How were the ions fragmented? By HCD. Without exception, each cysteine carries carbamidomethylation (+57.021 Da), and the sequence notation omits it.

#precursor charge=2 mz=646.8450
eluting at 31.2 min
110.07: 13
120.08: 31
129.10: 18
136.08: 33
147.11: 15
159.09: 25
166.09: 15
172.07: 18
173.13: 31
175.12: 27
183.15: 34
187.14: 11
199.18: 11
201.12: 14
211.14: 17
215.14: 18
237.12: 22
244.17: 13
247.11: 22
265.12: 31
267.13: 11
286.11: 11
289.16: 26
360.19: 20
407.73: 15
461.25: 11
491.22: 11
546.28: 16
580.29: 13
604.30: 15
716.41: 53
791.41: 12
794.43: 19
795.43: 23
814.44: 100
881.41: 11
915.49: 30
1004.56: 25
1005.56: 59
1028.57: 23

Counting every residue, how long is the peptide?
Residues: 11.

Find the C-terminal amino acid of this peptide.
R, arginine.

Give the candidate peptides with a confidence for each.
  YTITPLLSDNR - firm, 99%

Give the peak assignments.
y1 (175.12); y2 (289.16); y4 (491.22); y5 (604.30); y7 (814.44); y7²⁺ (407.73); y8 (915.49); y9 (1028.57); b2 (265.12); b2-H2O (247.11); b3-H2O (360.19); a2 (237.12); int. LS-CO (173.13); int. PL-CO (183.15); int. TI-CO (187.14); int. LS (201.12); int. PL (211.14); int. TI (215.14); Y immonium (136.08)

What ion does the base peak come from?
It is y7 at m/z 814.44: the last 7 residues (PLLSDNR), charge 1+.